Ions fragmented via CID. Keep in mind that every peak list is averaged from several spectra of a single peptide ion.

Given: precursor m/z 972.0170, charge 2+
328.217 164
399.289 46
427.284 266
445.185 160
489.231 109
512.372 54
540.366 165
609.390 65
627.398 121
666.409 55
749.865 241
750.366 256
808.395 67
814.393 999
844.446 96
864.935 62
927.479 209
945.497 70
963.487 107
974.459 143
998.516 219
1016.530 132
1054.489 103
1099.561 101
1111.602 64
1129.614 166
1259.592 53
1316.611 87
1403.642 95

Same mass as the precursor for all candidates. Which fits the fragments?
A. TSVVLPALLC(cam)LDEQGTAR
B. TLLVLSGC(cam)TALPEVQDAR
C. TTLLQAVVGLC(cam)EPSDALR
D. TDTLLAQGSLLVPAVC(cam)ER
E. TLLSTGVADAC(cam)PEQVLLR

Chosen: B (TLLVLSGC(cam)TALPEVQDAR). The number of matched b and y ions is 0 for A, 18 for B, 0 for C, 0 for D and 3 for E.

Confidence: very strong, 99%
Assignments: [(328.217, "b_3"), (399.289, "a_4"), (427.284, "b_4"), (489.231, "y_4"), (512.372, "a_5"), (540.366, "b_5"), (609.390, "b_6-H2O"), (627.398, "b_6"), (666.409, "b_7-H2O"), (749.865, "y_14-H2O 2+"), (750.366, "y_14-H2O 2+ isotope"), (808.395, "y_15 2+"), (814.393, "y_7"), (844.446, "b_8"), (864.935, "y_16 2+"), (927.479, "y_8"), (945.497, "b_9"), (963.487, "precursor-NH3 2+"), (998.516, "y_9"), (1016.530, "b_10"), (1099.561, "y_10"), (1111.602, "b_11-H2O"), (1129.614, "b_11"), (1259.592, "y_11"), (1316.611, "y_12"), (1403.642, "y_13")]